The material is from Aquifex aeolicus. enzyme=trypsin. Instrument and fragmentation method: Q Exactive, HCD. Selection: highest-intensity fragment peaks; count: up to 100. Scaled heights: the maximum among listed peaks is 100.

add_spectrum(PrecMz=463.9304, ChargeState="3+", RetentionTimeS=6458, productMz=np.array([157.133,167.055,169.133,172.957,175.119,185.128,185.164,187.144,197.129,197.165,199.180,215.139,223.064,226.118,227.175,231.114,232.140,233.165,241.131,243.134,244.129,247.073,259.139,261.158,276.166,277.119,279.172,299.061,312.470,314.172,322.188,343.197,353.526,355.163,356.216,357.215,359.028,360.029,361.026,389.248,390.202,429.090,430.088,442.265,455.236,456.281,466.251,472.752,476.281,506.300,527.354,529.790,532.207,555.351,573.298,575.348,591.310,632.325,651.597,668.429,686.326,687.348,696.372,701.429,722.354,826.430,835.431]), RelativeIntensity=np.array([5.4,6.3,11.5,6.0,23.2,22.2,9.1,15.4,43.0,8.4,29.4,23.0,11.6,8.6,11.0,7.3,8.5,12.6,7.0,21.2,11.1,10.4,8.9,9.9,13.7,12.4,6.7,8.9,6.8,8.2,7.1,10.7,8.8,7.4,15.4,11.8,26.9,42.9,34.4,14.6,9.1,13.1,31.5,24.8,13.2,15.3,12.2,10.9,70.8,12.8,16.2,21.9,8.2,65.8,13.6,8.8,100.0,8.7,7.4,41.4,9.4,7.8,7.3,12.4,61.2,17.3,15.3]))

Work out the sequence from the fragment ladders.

For the precursor at m/z 463.9304 in charge state 3+, the neutral mass is 1388.769 Da.

y series (read from the C-terminus; start 19.018, water plus a proton):
y1 175.119: +156.101 = R
y2 276.166: +101.047 = T
y3 389.248: +113.082 = L/I
y4 476.281: +87.033 = S
y5 591.310: +115.029 = D
y6 722.354: +131.044 = M
y7 835.431: +113.077 = L/I
Delta (MH+ - last y): 554.35 = a gap (residues unknown)

b ladder, read from the N-terminal end, beginning with a proton (1.007):
b2 244.129: +243.122 = a gap consistent with D + K, or R + S
b3 343.197: +99.068 = V
b4 442.265: +99.068 = V
b5 555.351: +113.086 = L/I
b6 668.429: +113.078 = L/I

From these steps alone: [243.122]VVLLMDSLTR. Leu and Ile weigh the same, so both are written L.

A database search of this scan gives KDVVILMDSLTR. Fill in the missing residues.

KD weighs 243.122, for the gap of 243.122.
The peptide's calculated mass is 1388.770 Da.

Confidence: 0.99
Fragment matches: y1 +R = 175.119 | y2 +T = 276.166 | y3 +L = 389.248 | y4 +S = 476.281 | y5 +D = 591.310 | y6 +M = 722.354 | y7 +L = 835.431 | b2 +KD = 244.129 | b3 +V = 343.197 | b4 +V = 442.265 | b5 +I = 555.351 | b6 +L = 668.429 | y2-NH3 = 259.139 | y5-H2O = 573.298 | y8-NH3++ = 466.251 | b2-H2O = 226.118 | a5 = 527.354 | int LT-CO = 187.144 | int LT-H2O = 197.129 | int IL-CO = 199.180 | int LT = 215.139 | int IL = 227.175 | int MD = 247.073 | int DVV = 314.172